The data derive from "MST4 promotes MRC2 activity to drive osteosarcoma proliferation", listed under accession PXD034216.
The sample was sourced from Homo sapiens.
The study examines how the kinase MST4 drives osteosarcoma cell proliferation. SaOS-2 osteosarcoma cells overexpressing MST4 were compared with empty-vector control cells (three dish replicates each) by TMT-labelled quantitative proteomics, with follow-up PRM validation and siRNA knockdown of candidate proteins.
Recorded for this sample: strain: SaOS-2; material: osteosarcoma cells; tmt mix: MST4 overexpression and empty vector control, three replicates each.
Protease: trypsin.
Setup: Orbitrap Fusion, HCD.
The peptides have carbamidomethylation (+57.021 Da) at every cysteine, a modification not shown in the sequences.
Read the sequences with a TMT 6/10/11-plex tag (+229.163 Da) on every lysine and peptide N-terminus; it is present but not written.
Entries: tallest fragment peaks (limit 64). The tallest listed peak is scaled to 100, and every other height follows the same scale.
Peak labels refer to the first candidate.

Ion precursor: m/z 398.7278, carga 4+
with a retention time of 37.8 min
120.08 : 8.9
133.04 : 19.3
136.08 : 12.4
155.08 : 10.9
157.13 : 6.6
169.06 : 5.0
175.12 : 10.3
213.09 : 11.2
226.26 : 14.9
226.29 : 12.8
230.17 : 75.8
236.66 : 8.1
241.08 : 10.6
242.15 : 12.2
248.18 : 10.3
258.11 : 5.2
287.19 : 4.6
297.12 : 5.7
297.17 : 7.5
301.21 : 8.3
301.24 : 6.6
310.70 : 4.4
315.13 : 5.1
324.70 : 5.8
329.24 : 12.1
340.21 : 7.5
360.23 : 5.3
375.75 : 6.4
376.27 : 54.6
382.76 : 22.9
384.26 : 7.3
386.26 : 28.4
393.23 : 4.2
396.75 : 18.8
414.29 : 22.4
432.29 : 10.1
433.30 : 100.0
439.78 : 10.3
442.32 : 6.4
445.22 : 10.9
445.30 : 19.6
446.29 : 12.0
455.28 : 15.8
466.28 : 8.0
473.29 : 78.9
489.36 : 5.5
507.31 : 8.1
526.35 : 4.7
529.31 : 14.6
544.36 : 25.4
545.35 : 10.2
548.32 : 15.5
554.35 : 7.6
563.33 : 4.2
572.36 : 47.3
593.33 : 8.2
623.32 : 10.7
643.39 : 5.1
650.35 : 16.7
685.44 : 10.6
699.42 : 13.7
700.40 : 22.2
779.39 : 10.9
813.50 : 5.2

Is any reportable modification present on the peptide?
No, none to report.

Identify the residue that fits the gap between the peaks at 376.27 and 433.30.
The gap equals 57.03 and corresponds to glycine (G), which has a residue mass of 57.02.

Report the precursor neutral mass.
A neutral mass of 1590.882 Da follows from (m/z − 1.00728) × 4.

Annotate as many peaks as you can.
m/z 376.27: y1
m/z 433.30: y2
m/z 593.33: y3
m/z 297.17: y3(2+)
m/z 650.35: y4
m/z 779.39: y5
m/z 329.24: b1
m/z 386.26: b2
m/z 473.29: b3
m/z 572.36: b4
m/z 685.44: b5
m/z 813.50: b6
m/z 445.22: y6-H2O(2+)
m/z 623.32: y10-H2O(2+)
m/z 455.28: b3-H2O
m/z 554.35: b4-H2O
m/z 301.24: a1
m/z 445.30: a3
m/z 544.36: a4
m/z 242.15: int LQ
m/z 258.11: int QE
m/z 297.12: int QEG-H2O
m/z 315.13: int QEG
m/z 133.04: C(cam) immonium
m/z 230.17: cleaved tag

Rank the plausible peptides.
VGSVLQEGCGK
Confidence: 0.99